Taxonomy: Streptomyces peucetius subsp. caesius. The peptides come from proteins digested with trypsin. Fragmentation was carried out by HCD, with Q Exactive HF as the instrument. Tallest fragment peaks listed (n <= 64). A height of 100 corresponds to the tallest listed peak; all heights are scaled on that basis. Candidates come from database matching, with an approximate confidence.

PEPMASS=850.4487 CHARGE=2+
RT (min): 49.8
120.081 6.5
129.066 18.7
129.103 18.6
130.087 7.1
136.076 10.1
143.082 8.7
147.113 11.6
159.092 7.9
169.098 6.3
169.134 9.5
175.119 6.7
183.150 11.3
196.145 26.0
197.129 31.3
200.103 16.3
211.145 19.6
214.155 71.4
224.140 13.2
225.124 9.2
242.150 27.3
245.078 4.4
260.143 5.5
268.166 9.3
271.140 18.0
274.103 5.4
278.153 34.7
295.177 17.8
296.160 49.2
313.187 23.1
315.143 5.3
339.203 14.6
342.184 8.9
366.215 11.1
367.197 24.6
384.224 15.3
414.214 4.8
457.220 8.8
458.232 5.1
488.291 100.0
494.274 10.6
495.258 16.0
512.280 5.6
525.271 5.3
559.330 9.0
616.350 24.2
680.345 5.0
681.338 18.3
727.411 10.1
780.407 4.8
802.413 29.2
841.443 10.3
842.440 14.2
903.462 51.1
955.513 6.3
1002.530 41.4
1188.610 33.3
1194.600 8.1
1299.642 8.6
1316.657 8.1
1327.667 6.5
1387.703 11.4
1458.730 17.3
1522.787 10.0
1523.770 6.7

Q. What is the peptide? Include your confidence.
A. QIAAQWVTGEGAPIMK
ID confidence: very high, 99%

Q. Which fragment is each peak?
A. 147.113 [y_1], 278.153 [y_2], 488.291 [y_4], 559.330 [y_5], 616.350 [y_6], 802.413 [y_8], 903.462 [y_9], 1002.530 [y_10], 1188.610 [y_11], 1316.657 [y_12], 1387.703 [y_13], 1458.730 [y_14], 242.150 [b_2], 313.187 [b_3], 384.224 [b_4], 512.280 [b_5], 129.103 [y_1-H2O], 130.087 [y_1-NH3], 260.143 [y_2-H2O], 1299.642 [y_12-NH3], 224.140 [b_2-H2O], 225.124 [b_2-NH3], 295.177 [b_3-H2O], 296.160 [b_3-NH3], 366.215 [b_4-H2O], 367.197 [b_4-NH3], 494.274 [b_5-H2O], 495.258 [b_5-NH3], 680.345 [b_6-H2O], 681.338 [b_6-NH3], 780.407 [b_7-NH3], 1194.600 [b_12-H2O], 214.155 [a_2], 841.443 [parent-H2O^2+], 129.066 [internal GA], 143.082 [internal AA], 169.098 [internal AP], 183.150 [internal PI-CO], 200.103 [internal AQ], 211.145 [internal PI], 271.140 [internal AAQ], 315.143 [internal QW], 339.203 [internal GAPI], 342.184 [internal PIM], 414.214 [internal QWV], 457.220 [internal AAQW], 159.092 [immonium W]